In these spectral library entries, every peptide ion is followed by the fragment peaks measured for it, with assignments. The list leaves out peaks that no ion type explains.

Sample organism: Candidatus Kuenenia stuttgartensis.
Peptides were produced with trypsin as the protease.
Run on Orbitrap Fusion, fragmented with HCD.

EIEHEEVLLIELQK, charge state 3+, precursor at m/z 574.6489
129.103,8 y1-H2O
130.087,4 y1-NH3
147.114,10 y1
199.182,23 internal LL-CO
215.140,16 a2
225.125,7 b2-H2O
227.177,14 internal LL
242.151,11 internal LQ
243.135,21 b2
249.100,3 internal EH-H2O
257.162,12 y2-H2O
258.146,20 y2-NH3
267.110,7 internal EH
275.173,18 y2
315.696,5 y5++
353.184,4 internal ELQ-H2O
356.220,19 internal LIE
371.194,7 internal ELQ
378.143,5 internal EHE-H2O
388.257,34 y3
396.154,7 internal EHE
469.304,7 internal LLIE
484.279,7 internal IELQ
491.227,10 b4-H2O
495.222,4 internal HEEV
499.290,15 y4-H2O
509.238,6 b4
517.301,59 y4
525.197,5 internal EHEE
613.358,4 y5-NH3
620.271,20 b5-H2O
630.385,100 y5
638.281,14 b5
726.443,3 y6-NH3
739.329,5 a6
743.470,80 y6
749.314,67 b6-H2O
767.325,61 b6
838.399,9 a7
848.383,67 b7-H2O
856.555,22 y7
866.394,90 b7
951.482,3 a8
961.467,29 b8-H2O
979.478,45 b8
1074.553,5 b9-H2O
1092.563,9 b9
Confidence in the match: very high